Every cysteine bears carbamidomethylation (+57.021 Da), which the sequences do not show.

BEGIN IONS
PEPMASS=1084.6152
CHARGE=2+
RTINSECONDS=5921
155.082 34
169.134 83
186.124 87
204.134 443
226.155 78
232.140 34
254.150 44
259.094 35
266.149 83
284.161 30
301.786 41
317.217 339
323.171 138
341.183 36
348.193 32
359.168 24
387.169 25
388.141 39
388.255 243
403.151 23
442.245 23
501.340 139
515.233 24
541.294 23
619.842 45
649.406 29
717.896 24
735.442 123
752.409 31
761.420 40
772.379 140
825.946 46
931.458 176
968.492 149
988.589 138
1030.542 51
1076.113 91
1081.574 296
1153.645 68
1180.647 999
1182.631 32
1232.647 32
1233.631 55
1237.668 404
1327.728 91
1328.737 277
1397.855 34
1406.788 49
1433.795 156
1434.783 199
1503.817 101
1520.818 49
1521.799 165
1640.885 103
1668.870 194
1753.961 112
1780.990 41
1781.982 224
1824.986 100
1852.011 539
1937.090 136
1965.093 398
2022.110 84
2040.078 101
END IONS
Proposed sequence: (pyro)-EAGFQTRPVLVGPVSFLALGK
ID confidence: low
Competing matches: -
Precursor neutral mass: 2167.216 Da
Fragment ions: a2 (155.082), y2-H2O (186.124), y2 (204.134), internal-VGP (254.150), internal-PVS-H2O (266.149), internal-PVS (284.161), y3 (317.217), internal-GPVS (341.183), internal-SFL (348.193), b4 (387.169), y4 (388.255), y5 (501.340), b5 (515.233), b10(2+) (541.294), y7 (735.442), b15-NH3(2+) (752.409), b7 (772.379), b16-NH3(2+) (825.946), b9 (968.492), y10 (988.589), precursor-NH3(2+) (1076.113), b10 (1081.574), b11 (1180.647), b12 (1237.668), b14 (1433.795), b15-NH3 (1503.817), b15 (1520.818), b17 (1780.990), b18 (1852.011), a19 (1937.090), b19 (1965.093), b20 (2022.110)

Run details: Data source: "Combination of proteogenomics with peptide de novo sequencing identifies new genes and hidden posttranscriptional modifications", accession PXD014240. Taxon: Sordaria macrospora. Conditions of this sample: strain: R19027 (wild type); genotype: wild type; genome: PRJNA391581; material: mycelium; time: 7 days; medium: BMM liquid medium; method: trypsin digestion, pH 8. The digest was prepared with trypsin.